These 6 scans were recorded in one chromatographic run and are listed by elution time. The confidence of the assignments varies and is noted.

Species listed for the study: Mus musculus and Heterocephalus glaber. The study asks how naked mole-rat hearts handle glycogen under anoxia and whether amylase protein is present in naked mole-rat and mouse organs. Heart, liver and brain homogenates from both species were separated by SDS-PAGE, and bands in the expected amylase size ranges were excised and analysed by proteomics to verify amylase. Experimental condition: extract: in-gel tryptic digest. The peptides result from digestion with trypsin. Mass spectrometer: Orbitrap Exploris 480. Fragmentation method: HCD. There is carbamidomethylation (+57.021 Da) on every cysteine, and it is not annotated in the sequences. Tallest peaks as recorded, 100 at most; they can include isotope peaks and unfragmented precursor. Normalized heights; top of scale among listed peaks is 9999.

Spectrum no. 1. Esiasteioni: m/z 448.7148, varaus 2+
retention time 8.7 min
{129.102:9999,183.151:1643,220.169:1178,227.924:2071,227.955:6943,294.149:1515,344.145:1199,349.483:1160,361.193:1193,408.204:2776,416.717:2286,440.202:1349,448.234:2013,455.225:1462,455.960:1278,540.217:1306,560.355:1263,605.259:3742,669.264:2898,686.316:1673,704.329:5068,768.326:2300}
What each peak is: 294.149 y2, 540.217 y4, 669.264 y5, 768.326 y6, 129.102 y1-H2O, 361.193 y3-CH4SO, 605.259 y5-CH4SO, 704.329 y6-CH4SO, 686.316 b6-CH4SO, 416.717 prec-CH4SO++, 440.202 prec-NH3++
Assignment: KVEDMM[+15.9949]K
Estimated probability: 80%
Could also be: KVEDM[+15.9949]MK (15%)
The peaks do not settle the modification site.

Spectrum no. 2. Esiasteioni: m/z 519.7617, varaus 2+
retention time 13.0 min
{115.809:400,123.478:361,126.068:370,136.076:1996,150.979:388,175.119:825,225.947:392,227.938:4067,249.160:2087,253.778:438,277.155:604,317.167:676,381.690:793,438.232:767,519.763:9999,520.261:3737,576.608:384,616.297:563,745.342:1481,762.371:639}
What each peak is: -
Assignment: unknown

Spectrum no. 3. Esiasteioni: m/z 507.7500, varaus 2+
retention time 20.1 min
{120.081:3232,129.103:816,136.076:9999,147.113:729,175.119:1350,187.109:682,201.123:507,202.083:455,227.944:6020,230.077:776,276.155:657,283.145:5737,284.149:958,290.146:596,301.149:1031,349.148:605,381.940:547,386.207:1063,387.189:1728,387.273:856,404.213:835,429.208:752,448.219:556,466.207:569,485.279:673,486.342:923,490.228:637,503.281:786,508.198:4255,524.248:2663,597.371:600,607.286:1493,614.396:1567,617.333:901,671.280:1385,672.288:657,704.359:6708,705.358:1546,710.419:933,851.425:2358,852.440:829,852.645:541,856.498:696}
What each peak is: 147.113 y1, 276.155 y2, 404.213 y3, 503.281 y4, 704.359 y6, 851.425 y7, 129.103 y1-H2O, 386.207 y3-H2O, 387.189 y3-NH3, 283.145 a2, 202.083 int SN, 301.149 int SNV, 349.148 int FSN, 429.208 int SNVQ, 448.219 int FSNV, 120.081 F immonium, 136.076 Y immonium, 284.149 a2 isotope, 705.358 y6 isotope
Assignment: YFSNVQEK
Estimated probability: 99%
Could also be: none in contention
Modifications: none | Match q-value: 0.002

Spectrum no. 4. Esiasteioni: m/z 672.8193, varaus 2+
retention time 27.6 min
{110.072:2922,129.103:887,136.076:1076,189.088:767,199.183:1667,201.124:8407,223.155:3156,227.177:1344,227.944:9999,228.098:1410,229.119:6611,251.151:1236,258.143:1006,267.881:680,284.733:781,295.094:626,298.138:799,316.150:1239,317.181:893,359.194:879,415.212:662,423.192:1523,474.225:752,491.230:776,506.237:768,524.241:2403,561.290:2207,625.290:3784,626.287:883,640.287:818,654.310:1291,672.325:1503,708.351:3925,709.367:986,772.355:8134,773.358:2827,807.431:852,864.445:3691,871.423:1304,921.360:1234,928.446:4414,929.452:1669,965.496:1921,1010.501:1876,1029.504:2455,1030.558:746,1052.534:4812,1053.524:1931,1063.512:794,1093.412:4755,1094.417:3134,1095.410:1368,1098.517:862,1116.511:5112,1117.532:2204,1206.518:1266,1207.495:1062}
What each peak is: 871.423 y7, 928.446 y8, 1029.504 y9, 1116.511 y10, 229.119 b2, 316.150 b3, 474.225 b5, 129.103 y1-H2O, 258.143 y2-H2O, 807.431 y7-CH4SO, 864.445 y8-CH4SO, 965.496 y9-CH4SO, 506.237 y9-H2O++, 1052.534 y10-CH4SO, 1098.517 y10-H2O, 298.138 b3-H2O, 201.124 a2, 929.452 y8 isotope
Assignment: VESTGM[+15.9949]FTTVEK
Estimated probability: 50%
Could also be: none of these (50%)

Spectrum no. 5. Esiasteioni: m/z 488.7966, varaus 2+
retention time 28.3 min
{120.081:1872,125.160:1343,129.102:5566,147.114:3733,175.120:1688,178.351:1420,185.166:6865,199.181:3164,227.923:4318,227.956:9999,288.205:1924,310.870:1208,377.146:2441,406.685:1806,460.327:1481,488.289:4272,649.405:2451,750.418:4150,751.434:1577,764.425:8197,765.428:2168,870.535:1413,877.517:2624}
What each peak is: -
Assignment: not identified

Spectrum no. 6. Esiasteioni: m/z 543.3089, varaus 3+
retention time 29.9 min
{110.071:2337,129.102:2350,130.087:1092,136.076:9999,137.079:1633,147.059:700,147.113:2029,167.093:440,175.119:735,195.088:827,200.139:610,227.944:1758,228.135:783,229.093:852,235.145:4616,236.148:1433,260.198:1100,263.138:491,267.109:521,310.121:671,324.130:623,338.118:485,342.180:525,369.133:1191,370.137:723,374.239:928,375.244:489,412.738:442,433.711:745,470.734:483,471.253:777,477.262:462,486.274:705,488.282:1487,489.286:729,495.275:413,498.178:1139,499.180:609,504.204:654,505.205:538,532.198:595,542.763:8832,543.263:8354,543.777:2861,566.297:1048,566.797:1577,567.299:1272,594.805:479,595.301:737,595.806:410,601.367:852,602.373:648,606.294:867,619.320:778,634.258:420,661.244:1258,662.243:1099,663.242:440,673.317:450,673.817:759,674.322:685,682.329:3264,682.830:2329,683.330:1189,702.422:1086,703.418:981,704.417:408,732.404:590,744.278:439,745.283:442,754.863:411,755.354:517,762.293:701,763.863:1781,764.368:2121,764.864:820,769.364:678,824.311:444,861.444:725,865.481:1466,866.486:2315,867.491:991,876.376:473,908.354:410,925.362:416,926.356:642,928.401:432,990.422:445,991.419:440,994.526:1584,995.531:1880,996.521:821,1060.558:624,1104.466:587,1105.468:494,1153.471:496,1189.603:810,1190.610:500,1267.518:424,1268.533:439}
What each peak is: 175.119 y1, 619.320 y6, 732.404 y7, 861.444 y8, 495.275 y9++, 228.135 b2, 486.274 y9-H2O++, 200.139 a2
Assignment: VQQLVAKELGQTGTR
Estimated probability: 80%
Could also be: none of these (20%)